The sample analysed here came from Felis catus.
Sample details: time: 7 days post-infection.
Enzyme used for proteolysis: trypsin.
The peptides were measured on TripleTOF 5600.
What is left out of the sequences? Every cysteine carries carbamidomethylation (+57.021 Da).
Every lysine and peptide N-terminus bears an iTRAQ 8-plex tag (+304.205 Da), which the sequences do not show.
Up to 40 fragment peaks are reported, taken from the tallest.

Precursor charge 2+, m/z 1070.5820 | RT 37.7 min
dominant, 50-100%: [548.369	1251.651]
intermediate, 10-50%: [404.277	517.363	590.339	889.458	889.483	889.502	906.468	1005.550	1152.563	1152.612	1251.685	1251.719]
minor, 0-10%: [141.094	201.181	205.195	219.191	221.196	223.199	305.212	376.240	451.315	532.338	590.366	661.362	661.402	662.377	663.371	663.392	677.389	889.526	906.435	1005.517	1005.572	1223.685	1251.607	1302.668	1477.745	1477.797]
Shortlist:
* VLCGGDVFVPEDPK: 0.99
PTMs: only the fixed ones
Calculated monoisotopic mass: 2139.1496 Da
Precursor mass error: -0.0 ppm
Backbone bonds with an ion: 10 of 13
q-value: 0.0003
Protein: Aldehyde dehydrogenase domain-containing protein (ALDH9A1, A0ABI7W1L9)
Location: 332-345
Taxon: Felis catus
Residues the ladder does not order: G4-D6, P10-E11
Peak annotations: 451.32: y1; 548.37: y2; 663.39: y3; 889.50: y5; 404.28: b1; 517.36: b2; 677.39: b3; 906.47: b6; 1005.55: b7; 1152.61: b8; 1251.69: b9; 1477.75: b11; 305.21: cleaved tag